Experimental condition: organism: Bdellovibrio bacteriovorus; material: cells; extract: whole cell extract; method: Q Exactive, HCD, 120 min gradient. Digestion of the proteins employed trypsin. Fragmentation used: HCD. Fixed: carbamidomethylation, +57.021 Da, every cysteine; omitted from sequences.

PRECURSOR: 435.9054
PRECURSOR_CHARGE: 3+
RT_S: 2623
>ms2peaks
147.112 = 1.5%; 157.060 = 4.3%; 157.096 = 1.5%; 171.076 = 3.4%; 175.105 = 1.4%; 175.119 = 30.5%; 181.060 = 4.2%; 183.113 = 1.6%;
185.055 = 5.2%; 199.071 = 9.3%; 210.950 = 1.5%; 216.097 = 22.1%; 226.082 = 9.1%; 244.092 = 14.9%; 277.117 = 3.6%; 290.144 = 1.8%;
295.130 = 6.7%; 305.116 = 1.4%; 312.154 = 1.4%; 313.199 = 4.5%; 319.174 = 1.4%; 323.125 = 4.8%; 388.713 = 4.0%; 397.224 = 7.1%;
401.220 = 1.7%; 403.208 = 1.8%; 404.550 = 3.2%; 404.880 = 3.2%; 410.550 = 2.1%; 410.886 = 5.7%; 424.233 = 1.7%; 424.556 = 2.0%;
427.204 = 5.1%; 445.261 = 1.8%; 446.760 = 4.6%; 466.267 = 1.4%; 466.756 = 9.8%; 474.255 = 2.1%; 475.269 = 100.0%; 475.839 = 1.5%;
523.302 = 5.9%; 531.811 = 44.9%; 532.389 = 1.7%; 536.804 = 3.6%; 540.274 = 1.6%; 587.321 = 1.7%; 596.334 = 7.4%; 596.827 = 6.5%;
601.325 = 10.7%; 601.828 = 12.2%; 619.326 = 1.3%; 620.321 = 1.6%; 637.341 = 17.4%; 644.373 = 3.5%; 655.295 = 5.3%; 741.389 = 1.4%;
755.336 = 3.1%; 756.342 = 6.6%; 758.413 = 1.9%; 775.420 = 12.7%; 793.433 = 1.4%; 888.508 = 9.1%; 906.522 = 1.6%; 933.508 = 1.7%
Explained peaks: 175.119 [y1 +R] | 290.144 [y2 +D] | 427.204 [y3 +H] | 637.341 [y5 +PL] | 319.174 [y5²⁺] | 397.224 [y6²⁺ +R] | 446.760 [y7²⁺ +V] | 475.269 [y8²⁺ +G] | 531.811 [y9²⁺ +I] | 596.334 [y10²⁺ +E] | 244.092 [b2 +NE] | 619.326 [y5-H2O] | 388.713 [y6-NH3²⁺] | 466.267 [y8-H2O²⁺] | 466.756 [y8-NH3²⁺] | 523.302 [y9-NH3²⁺] | 587.321 [y10-H2O²⁺] | 226.082 [b2-H2O] | 216.097 [a2] | 157.096 [int GV] | 313.199 [int GVR]
Potential peptides:
1. NEIGVRPLHDR - 99%
Modifications: none
Formula: C55H92N20O17
Theoretical neutral mass: 1304.6949 Da
Protein: Co-chaperonin GroES (groES, Q6MRI2)
Measured neutral mass: 1304.694 Da